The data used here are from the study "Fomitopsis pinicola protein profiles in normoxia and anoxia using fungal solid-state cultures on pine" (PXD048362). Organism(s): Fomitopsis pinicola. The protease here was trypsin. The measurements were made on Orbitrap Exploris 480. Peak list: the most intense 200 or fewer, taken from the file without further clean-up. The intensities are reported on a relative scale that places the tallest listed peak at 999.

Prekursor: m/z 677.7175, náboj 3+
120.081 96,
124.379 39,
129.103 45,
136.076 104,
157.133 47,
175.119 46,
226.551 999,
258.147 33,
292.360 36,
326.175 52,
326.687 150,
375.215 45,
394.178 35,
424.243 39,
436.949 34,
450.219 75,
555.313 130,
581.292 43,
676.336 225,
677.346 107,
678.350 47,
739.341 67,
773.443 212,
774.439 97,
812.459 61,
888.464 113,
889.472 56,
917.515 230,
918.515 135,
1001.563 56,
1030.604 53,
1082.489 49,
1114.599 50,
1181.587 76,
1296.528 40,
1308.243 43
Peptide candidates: {"KPSELPPPAILDPLISESK": "probable, 90%"}
PTMs: none
Molecular formula: C93H155N21O29
Theoretical neutral mass: 2030.1300 Da
Error: +0.4 ppm
From protein: Ferredoxin reductase-like C-terminal NADP-linked domain-containing protein (FOMPIDRAFT_98422, S8EHN2)
Neutral mass: 2030.131 Da
Annotation:
- y4, 450.219
- y7, 773.443
- y8, 888.464
- y9, 1001.563
- b5, 555.313
- b6^2+, 326.687
- b7^2+, 375.215
- b9, 917.515
- b10, 1030.604
- y1-18, 129.103
- LDP internal, 326.175
- y8 M+1, 889.472
- b9 M+1, 918.515